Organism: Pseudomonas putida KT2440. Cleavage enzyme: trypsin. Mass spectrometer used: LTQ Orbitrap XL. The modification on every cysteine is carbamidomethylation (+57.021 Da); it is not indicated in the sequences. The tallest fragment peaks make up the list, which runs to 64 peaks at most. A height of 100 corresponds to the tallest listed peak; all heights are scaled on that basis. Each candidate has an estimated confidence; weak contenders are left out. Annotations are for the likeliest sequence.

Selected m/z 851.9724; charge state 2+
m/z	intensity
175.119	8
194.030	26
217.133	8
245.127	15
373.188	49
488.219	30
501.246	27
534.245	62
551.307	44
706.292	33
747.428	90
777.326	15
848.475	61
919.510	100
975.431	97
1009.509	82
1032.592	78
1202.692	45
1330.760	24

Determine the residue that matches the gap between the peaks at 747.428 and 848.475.
With a residue mass of 101.048, threonine (T) matches the gap of 101.047.

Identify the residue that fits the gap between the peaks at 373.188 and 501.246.
The separation is 128.058, consistent with glutamine (Q) at residue mass 128.059.

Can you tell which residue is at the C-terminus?
Arginine [R].

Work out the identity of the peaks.
175.119 y1, 217.133 a2, 245.127 b2, 373.188 b3, 501.246 b4, 551.307 y5, 747.428 y7, 848.475 y8, 919.510 y9, 1032.592 y10, 1202.692 y12, 1330.760 y13

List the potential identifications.
PFQQGLLATPVPAHAR
Reliability: very strong
Runners-up: nothing close

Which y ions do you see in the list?
y1, y5, y7, y8, y9, y10, y12 and y13.